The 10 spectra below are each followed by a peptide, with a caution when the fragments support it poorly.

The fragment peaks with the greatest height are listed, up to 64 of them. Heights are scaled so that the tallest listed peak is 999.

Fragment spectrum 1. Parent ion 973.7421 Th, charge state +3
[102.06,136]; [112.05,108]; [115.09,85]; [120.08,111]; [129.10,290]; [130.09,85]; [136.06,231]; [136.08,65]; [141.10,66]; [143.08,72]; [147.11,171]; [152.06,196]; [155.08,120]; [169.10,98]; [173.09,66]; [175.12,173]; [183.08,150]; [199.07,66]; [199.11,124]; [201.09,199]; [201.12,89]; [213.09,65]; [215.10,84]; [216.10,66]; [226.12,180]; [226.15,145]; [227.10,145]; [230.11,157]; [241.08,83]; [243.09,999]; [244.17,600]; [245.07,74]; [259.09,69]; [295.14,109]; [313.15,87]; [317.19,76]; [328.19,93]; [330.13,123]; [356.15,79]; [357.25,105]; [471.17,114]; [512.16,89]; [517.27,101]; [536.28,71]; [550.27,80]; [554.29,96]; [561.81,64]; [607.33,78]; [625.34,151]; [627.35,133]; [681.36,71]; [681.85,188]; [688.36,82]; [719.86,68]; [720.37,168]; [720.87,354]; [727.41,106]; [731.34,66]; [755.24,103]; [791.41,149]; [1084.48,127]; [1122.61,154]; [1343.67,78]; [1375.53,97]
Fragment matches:
y1+: 147.11
y5+: 550.27
y7+: 720.37
y8+: 791.41
y14++: 731.34
b2+: 143.08
y1-H2O+: 129.10
y1-NH3+: 130.09
y2-NH3+: 201.12
y8-CH4SO+: 727.41
a2+: 115.09
imm(E): 102.06
Candidates:
  AAEM[+15.9949]KDEEEIS[+79.9663]EPEEDSIAGIM[+15.9949]NAAK 0.45
  AAEM[+15.9949]KDEEEISEPEEDS[+79.9663]IAGIM[+15.9949]NAAK 0.15
Too few site-determining ions to place the modification firmly.

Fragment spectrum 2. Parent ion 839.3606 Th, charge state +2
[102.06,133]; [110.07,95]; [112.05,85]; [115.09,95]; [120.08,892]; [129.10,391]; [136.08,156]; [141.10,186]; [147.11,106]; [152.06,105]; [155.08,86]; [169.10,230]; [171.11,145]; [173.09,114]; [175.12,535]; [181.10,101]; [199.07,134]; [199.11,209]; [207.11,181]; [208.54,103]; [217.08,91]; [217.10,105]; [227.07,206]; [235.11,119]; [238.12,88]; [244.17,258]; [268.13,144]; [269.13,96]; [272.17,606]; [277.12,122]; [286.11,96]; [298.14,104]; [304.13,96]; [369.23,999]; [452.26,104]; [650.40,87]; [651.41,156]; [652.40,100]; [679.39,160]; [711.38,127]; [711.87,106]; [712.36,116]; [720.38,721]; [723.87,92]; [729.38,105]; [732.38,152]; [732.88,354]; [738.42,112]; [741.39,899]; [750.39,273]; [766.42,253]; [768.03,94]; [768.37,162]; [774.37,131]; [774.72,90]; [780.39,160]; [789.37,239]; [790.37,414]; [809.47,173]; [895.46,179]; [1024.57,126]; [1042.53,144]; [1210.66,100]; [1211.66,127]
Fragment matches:
y1+: 175.12
y2+: 272.17
y3+: 369.23
b2+: 235.11
y4-H3PO4+: 452.26
y7-H3PO4+: 679.39
y8-H3PO4+: 766.42
y9-H3PO4+: 895.46
y10-H3PO4+: 1042.53
b2-H2O+: 217.10
b3-H2O+: 304.13
a2+: 207.11
precursor-H3PO4++: 790.37
imm(E): 102.06
imm(F): 120.08
Candidates:
  FSSSEFESGGLT[+79.9663]PPR 0.98

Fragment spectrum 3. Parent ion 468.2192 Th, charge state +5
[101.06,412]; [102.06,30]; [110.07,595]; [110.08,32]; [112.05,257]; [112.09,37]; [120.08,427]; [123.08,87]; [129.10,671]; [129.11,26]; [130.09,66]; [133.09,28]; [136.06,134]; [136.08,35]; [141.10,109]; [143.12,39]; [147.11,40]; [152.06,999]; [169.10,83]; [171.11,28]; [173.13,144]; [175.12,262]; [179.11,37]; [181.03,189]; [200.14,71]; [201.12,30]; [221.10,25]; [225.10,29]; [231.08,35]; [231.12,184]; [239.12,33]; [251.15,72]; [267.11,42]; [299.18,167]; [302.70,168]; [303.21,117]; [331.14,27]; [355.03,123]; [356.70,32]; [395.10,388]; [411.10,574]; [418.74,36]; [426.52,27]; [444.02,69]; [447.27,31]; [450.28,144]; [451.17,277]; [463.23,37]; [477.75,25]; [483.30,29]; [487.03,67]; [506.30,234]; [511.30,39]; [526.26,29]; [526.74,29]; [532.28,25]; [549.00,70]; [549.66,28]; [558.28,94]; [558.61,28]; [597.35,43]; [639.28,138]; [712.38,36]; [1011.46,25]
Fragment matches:
y1+: 175.12
y2+: 303.21
y3+: 450.28
y4+: 597.35
y4++: 299.18
y5+: 712.38
y5++: 356.70
y8-H3PO4+: 1011.46
y10-H3PO4++: 639.28
a2+: 200.14
imm(E): 102.06
imm(H): 110.07
imm(R-NH3): 112.09
imm(F): 120.08
imm(R): 129.11
Candidates:
  NLHTTPAVKHES[+79.9663]DDDFFKR 0.80
  NLHTT[+79.9663]PAVKHESDDDFFKR 0.10
Too few site-determining ions to place the modification firmly.

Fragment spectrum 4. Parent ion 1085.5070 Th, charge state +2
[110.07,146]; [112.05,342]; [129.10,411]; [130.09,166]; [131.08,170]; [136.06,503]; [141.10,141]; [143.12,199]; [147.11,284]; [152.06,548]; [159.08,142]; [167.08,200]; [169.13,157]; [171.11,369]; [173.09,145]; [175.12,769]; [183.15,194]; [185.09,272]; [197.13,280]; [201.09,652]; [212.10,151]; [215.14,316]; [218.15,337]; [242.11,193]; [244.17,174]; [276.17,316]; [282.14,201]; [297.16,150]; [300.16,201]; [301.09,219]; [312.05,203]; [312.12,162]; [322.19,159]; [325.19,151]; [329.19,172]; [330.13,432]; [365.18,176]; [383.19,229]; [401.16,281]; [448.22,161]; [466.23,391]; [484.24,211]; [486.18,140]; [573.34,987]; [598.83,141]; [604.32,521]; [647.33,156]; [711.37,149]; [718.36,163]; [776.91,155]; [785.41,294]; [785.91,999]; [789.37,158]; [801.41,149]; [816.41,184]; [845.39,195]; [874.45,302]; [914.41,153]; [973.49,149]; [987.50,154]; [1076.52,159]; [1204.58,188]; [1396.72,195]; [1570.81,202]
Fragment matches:
y1+: 175.12
y2+: 276.17
y5+: 573.34
y8+: 914.41
b3+: 300.16
y8-H3PO4+: 816.41
y13-H3PO4+: 1396.72
y15-H3PO4+: 1570.81
b3-H2O+: 282.14
b4-H2O+: 383.19
b5-H2O+: 484.24
a2+: 215.14
PLN internal: 325.19
Candidates:
  EIGTTSSPLNQQSSS[+79.9663]PSLTR 0.65
  EIGTTSSPLNQQS[+79.9663]SSPSLTR 0.10
  EIGTTSSPLNQQSS[+79.9663]SPSLTR 0.10
Too few site-determining ions to place the modification firmly.

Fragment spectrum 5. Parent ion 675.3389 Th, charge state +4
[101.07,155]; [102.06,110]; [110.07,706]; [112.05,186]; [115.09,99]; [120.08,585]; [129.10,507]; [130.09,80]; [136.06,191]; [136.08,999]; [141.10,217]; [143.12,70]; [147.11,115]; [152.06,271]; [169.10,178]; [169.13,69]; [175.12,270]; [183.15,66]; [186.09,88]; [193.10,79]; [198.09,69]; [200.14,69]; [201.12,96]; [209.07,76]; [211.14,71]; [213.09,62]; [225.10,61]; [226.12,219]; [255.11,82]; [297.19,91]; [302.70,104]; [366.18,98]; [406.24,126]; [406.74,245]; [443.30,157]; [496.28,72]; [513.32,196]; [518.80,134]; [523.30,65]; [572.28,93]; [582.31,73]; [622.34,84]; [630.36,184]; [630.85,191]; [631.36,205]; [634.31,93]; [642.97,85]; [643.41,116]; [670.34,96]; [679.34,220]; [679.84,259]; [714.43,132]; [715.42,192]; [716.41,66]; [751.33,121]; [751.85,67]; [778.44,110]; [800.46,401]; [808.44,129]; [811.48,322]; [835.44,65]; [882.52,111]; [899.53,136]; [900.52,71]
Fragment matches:
y1+: 175.12
y4+: 513.32
y7+: 800.46
y8+: 899.53
y9++: 518.80
y11++: 631.36
y4-NH3+: 496.28
b13-H3PO4++: 670.34
PPLHH internal: 582.31
imm(Q): 101.07
imm(H): 110.07
imm(Y): 136.08
Candidates:
  SGYGQS[+79.9663]PPLHHPVPQHVSTVPQLR 0.70
  S[+79.9663]GYGQSPPLHHPVPQHVSTVPQLR 0.15
  SGY[+79.9663]GQSPPLHHPVPQHVSTVPQLR 0.05
Too few site-determining ions to place the modification firmly.

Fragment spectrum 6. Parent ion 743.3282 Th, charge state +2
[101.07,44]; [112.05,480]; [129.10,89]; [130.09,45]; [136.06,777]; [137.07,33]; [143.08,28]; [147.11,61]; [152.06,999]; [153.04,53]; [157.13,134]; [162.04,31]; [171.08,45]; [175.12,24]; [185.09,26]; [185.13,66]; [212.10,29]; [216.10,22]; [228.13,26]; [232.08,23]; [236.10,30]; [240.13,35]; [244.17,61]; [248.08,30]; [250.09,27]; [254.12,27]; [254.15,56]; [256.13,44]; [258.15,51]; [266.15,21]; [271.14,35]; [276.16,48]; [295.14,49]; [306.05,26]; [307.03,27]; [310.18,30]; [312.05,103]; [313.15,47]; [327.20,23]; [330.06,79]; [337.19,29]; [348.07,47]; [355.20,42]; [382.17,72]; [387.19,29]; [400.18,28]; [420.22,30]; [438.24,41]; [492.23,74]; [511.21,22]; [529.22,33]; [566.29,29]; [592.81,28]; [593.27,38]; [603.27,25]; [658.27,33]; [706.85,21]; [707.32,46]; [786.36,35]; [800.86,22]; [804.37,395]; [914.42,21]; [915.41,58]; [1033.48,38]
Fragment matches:
y1+: 147.11
y2+: 276.16
y4+: 492.23
y6+: 707.32
y7+: 804.37
y9+: 1033.48
b2+: 185.13
y1-H2O+: 129.10
y1-NH3+: 130.09
y2-H2O+: 258.15
y3-H2O+: 387.19
y5-NH3+: 603.27
y7-H2O+: 786.36
y8-H2O+: 914.42
y8-NH3+: 915.41
b3-H3PO4+: 254.15
b4-H3PO4+: 355.20
a2+: 157.13
QPS-H2O internal: 295.14
QPS internal: 313.15
PSQS internal: 400.18
PSQSE internal: 529.22
PSQSEE internal: 658.27
imm(Q): 101.07
Candidates:
  ALS[+79.9663]TTQPSQSEEK 0.85
  ALST[+79.9663]TQPSQSEEK 0.15
Too few site-determining ions to place the modification firmly.

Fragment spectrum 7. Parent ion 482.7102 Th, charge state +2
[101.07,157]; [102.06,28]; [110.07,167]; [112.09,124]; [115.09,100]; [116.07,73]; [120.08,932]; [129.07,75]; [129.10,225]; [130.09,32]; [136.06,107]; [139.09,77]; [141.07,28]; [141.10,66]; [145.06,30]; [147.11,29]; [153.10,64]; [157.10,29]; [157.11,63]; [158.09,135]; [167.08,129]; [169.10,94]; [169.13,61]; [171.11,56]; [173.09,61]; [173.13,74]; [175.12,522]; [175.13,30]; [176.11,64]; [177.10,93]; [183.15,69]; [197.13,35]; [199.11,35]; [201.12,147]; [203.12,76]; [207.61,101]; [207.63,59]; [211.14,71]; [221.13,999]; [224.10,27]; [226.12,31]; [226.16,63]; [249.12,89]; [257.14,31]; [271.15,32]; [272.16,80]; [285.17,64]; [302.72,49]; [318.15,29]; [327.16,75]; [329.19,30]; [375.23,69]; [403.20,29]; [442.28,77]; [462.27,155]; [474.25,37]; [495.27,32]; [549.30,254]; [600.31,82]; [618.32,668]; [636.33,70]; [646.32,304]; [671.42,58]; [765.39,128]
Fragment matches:
y1+: 175.12
y3+: 375.23
y4+: 462.27
y5+: 549.30
b2+: 249.12
y1-H2O+: 157.11
y1-NH3+: 158.09
y6-H3PO4+: 618.32
y7-H3PO4+: 765.39
b3-H3PO4+: 318.15
a2+: 221.13
SL-CO internal: 173.13
SL internal: 201.12
imm(R-NH3): 112.09
imm(F): 120.08
Candidates:
  TFS[+79.9663]SSSLR 0.98

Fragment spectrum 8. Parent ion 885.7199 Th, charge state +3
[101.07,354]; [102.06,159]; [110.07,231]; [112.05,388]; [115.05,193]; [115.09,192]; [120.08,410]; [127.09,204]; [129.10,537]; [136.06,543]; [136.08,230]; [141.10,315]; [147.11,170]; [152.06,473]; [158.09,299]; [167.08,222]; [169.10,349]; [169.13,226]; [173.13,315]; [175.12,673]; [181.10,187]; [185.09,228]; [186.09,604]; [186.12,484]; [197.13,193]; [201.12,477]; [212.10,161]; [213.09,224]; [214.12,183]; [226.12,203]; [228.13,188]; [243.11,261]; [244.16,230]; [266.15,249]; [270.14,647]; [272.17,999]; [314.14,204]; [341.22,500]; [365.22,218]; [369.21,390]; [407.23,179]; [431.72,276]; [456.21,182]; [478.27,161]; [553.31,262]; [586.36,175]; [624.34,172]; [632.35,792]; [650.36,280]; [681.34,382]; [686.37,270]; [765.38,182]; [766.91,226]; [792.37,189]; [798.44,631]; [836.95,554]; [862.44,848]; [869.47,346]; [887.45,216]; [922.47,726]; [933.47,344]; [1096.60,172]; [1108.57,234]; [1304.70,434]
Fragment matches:
y1+: 147.11
y3+: 407.23
y4+: 478.27
y6+: 650.36
y7+: 765.38
y8+: 862.44
y8++: 431.72
y9+: 933.47
b2+: 186.09
b3+: 243.11
y1-H2O+: 129.10
y6-CH4SO+: 586.36
y6-H2O+: 632.35
y8-CH4SO+: 798.44
y12-CH4SO+: 1096.60
a2+: 158.09
GGL internal: 228.13
PTEQ internal: 456.21
imm(Q): 101.07
imm(E): 102.06
Candidates:
  NAGDMS[+79.9663]PTEQAAGGQGGLAPDTAAM[+15.9949]LK 0.85
  NAGDMSPT[+79.9663]EQAAGGQGGLAPDTAAM[+15.9949]LK 0.05
Too few site-determining ions to place the modification firmly.

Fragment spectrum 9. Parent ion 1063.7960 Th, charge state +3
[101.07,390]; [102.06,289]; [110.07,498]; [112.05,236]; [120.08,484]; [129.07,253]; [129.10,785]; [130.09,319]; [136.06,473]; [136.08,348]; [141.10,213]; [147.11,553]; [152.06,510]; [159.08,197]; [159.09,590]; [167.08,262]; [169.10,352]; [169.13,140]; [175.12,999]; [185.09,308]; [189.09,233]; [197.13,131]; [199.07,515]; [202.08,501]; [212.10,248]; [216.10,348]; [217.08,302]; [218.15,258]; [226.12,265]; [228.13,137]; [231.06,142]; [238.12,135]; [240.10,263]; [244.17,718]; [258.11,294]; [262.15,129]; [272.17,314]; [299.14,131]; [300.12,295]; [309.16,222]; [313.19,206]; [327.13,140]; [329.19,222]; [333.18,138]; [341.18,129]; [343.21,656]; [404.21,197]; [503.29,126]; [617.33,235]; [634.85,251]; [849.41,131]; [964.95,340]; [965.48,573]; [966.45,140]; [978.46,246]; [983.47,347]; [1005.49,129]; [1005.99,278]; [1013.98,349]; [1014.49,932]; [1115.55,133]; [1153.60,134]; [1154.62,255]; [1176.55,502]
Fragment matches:
y1+: 147.11
y2+: 218.15
y3+: 333.18
y4+: 404.21
y7+: 617.33
y9+: 849.41
y10+: 978.46
b2+: 169.10
b11+: 1176.55
y1-H2O+: 129.10
y1-NH3+: 130.09
a2+: 141.10
imm(Q): 101.07
imm(E): 102.06
imm(F): 120.08
Candidates:
  APTRFETTASNPAS[+79.9663]AQGDDDVEMTGGVADAK 0.65
  APTRFETTAS[+79.9663]NPASAQGDDDVEMTGGVADAK 0.10
Too few site-determining ions to place the modification firmly.

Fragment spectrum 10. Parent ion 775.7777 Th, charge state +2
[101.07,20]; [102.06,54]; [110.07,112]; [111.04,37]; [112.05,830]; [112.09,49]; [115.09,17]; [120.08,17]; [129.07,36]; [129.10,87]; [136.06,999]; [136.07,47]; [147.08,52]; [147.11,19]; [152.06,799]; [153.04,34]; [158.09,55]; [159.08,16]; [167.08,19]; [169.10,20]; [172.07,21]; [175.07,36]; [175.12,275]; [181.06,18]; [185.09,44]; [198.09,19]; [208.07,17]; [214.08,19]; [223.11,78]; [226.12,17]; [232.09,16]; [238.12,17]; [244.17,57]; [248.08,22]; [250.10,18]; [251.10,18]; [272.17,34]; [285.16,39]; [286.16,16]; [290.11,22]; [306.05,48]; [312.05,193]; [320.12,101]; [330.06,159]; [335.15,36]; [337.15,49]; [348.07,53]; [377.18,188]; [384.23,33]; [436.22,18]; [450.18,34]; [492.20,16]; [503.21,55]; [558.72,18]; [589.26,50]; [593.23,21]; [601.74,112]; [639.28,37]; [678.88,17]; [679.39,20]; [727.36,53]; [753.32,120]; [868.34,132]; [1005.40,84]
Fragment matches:
y1+: 175.12
y3+: 377.18
y4+: 492.20
y5+: 639.28
y6+: 753.32
y7+: 868.34
y8+: 1005.40
y8++: 503.21
b2+: 251.10
y1-NH3+: 158.09
y9-NH3++: 558.72
y10-H3PO4++: 601.74
b3-H3PO4+: 320.12
a2+: 223.11
imm(Q): 101.07
imm(H): 110.07
imm(R-NH3): 112.09
imm(F): 120.08
imm(Y): 136.07
Candidates:
  SYS[+79.9663]QHDNFDSDR 0.98

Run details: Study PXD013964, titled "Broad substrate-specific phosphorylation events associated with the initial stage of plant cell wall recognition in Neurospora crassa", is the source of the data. The sample was prepared from Neurospora crassa. Cleaved with trypsin. The instrument used was Q Exactive.